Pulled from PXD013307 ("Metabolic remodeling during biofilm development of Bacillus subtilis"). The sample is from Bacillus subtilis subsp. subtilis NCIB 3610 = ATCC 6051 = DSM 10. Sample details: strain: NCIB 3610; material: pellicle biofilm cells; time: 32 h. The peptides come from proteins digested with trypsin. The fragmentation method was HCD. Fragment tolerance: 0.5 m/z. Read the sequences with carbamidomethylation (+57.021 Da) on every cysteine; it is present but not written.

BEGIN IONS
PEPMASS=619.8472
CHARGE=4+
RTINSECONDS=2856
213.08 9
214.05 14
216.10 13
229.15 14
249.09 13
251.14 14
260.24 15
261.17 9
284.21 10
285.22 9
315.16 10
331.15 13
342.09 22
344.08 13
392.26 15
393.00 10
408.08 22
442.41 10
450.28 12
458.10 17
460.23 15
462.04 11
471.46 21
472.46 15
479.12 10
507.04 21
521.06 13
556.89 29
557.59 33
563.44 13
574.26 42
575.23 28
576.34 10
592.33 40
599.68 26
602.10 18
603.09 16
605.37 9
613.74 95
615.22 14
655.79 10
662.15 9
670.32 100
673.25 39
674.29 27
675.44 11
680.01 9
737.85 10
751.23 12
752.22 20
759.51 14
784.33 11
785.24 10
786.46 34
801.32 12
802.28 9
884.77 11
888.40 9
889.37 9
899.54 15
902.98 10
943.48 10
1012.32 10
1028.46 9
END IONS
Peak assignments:
- 214.05: b(2)
- 260.24: y(2)
- 342.09: b(3)
- 460.23: y(4)
- 556.89: b(11)²⁺
- 574.26: y(5)
- 592.33: b(5)
- 613.74: b(12)²⁺
- 670.32: b(13)²⁺
- 673.25: y(6) or b(19)³⁺
- 801.32: y(7)
- 888.40: y(8)
Plausible peptides:
#1 NVQIHGVGHIGLLYSSQVNSLIK	99%
PTMs: none; Elemental formula: C111H182N32O32; Theoretical neutral mass: 2475.3598 Da; Precursor error: -0.0 ppm; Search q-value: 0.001; From protein: Lipase EstA (estA, P37957); Precursor neutral mass: 2475.360 Da